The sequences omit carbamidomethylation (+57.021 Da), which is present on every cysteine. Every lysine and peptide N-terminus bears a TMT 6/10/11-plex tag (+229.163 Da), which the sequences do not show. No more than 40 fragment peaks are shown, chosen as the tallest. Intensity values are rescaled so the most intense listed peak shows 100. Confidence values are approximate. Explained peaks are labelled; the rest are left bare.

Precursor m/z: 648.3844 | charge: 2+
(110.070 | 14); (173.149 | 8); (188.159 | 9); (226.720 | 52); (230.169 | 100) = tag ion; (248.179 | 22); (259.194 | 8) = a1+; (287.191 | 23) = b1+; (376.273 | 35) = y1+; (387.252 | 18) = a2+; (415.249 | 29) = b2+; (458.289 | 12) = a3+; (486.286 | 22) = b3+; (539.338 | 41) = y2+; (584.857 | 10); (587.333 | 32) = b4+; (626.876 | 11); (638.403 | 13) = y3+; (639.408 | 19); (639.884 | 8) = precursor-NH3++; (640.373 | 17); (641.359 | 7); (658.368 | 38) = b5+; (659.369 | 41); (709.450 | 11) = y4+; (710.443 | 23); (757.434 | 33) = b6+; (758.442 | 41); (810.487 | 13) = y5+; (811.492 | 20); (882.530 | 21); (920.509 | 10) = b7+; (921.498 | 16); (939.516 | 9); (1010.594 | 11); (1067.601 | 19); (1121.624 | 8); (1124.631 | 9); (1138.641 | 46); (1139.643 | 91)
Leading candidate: GQATAVYK - almost certain
Mods: only the fixed ones
Calculated monoisotopic mass: 1294.7651 Da
Share of listed intensity explained: 46%
Backbone bonds with an ion: 7 of 7
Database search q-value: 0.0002
Order not shown by the fragments: none

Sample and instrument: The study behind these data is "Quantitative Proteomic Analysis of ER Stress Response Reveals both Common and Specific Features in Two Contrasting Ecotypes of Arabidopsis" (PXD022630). Species sampled: Arabidopsis thaliana. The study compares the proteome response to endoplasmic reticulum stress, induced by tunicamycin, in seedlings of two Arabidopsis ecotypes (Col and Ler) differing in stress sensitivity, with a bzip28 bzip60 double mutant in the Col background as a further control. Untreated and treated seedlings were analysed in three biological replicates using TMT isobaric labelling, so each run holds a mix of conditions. Recorded for this sample: material: whole seedlings. For digestion, trypsin was used. Acquisition details: instrument Q Exactive, fragmentation HCD.